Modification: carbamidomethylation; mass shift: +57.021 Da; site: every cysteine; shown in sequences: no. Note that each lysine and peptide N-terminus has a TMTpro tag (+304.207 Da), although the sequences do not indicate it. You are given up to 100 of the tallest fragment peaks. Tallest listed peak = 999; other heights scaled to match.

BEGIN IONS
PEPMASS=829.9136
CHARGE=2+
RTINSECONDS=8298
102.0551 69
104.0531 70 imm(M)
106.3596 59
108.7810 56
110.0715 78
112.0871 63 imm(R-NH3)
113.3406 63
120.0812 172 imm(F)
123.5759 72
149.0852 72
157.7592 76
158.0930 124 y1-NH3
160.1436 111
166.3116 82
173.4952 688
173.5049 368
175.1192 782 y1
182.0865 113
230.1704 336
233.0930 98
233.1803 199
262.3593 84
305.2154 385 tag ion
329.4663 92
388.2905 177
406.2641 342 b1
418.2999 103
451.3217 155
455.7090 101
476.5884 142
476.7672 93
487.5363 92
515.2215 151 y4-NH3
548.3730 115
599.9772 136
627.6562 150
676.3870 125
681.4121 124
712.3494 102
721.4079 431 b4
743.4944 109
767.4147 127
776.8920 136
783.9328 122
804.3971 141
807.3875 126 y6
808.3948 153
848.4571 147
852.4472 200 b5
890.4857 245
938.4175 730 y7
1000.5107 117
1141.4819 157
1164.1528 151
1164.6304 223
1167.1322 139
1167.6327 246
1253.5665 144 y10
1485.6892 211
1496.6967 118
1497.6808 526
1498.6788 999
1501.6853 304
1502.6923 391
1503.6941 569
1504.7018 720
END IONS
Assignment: TISDMFQNQDR
Conf.: 90%
PTMs: only the fixed ones | Calculated monoisotopic mass: 1657.8055 Da | Precursor error: +4.3 ppm | Share of listed intensity explained: 26% | Bond coverage: 4 of 10 | Protein's organism: Mus musculus | Measured neutral mass: 1657.813 Da | Order not fixed by the main ion series: I2-D4, F6-D10

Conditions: The sample was obtained from Mus musculus. The protease used was trypsin. Instrument: Orbitrap Fusion, HCD.